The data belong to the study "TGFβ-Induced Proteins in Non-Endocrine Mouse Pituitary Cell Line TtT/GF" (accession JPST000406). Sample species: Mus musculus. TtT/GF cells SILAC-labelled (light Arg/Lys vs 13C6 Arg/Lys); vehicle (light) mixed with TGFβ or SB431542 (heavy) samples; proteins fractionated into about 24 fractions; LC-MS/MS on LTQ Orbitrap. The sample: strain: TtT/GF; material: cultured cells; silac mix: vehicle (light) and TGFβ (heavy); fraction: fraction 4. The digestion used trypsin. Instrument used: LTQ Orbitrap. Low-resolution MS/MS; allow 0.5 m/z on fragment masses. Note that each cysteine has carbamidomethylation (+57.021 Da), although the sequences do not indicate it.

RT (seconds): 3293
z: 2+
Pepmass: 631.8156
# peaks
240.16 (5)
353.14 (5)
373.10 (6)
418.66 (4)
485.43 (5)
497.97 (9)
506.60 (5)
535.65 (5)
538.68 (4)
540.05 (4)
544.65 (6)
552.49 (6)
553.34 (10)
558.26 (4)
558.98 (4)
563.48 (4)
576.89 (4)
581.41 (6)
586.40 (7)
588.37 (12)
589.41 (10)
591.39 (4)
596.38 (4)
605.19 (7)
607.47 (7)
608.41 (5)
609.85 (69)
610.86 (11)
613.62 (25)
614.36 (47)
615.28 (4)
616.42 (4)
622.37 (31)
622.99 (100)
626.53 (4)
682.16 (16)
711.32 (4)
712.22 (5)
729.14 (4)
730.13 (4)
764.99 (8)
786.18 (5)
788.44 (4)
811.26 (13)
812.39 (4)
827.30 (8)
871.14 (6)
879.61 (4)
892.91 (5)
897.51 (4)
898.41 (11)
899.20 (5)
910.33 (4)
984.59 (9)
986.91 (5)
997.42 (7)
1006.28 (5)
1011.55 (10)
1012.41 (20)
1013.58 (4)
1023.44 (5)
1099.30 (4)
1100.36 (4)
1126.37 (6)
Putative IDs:
1) YSNSEESLLSK[Label:13C(6)] (high)
PTMs: a heavy SILAC label on K11
Formula: C47[13C]6H85N13O22
Monoisotopic mass: 1261.6133 Da
Precursor mass error: +2.6 ppm
Share of listed intensity explained: 33%
Source protein: Phosphatidylinositol 4-kinase alpha (Pi4ka, E9Q3L2)
Location: 200-210
Protein's organism: Mus musculus
Peak assignments: {"240.16": "y2", "353.14": "y3", "497.97": "y9-H2O^2", "553.34": "y5", "622.99": "precursor-H2O^2", "682.16": "y6 or a6", "811.26": "y7", "812.39": "y7+i", "898.41": "y8", "910.33": "b8", "1006.28": "b9-NH3", "1012.41": "y9", "1013.58": "y9+i", "1023.44": "b9"}